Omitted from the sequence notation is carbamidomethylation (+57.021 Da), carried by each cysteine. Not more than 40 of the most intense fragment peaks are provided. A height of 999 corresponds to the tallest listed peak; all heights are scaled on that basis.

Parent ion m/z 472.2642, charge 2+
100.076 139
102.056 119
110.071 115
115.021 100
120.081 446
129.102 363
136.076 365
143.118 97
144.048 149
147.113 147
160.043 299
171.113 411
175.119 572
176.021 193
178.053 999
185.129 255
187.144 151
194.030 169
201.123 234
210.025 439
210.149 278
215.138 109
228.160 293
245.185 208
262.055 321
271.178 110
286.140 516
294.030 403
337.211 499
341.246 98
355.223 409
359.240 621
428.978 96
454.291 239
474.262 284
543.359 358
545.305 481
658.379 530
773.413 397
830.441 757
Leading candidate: LGDLADALR
Est. probability: 99%
Mods: none; Neutral mass: 942.514 Da; Order not fixed by the main ion series: A7-L8
Marked peaks:
100.076 139 unassigned
102.056 119 unassigned
110.071 115 unassigned
115.021 100 unassigned
120.081 446 unassigned
129.102 363 unassigned
136.076 365 unassigned
143.118 97 a(2)
144.048 149 unassigned
147.113 147 unassigned
160.043 299 unassigned
171.113 411 b(2)
175.119 572 y(1)
176.021 193 unassigned
178.053 999 unassigned
185.129 255 unassigned
187.144 151 unassigned
194.030 169 unassigned
201.123 234 unassigned
210.025 439 unassigned
210.149 278 unassigned
215.138 109 unassigned
228.160 293 unassigned
245.185 208 unassigned
262.055 321 unassigned
271.178 110 y(2)-NH3
286.140 516 b(3)
294.030 403 unassigned
337.211 499 unassigned
341.246 98 unassigned
355.223 409 unassigned
359.240 621 y(3)
428.978 96 unassigned
454.291 239 unassigned
474.262 284 y(4)
543.359 358 unassigned
545.305 481 y(5)
658.379 530 y(6)
773.413 397 y(7)
830.441 757 y(8)

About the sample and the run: The protease used was trypsin. The instrument was Orbitrap Fusion. Note that fragments of known charge are reported as if singly charged.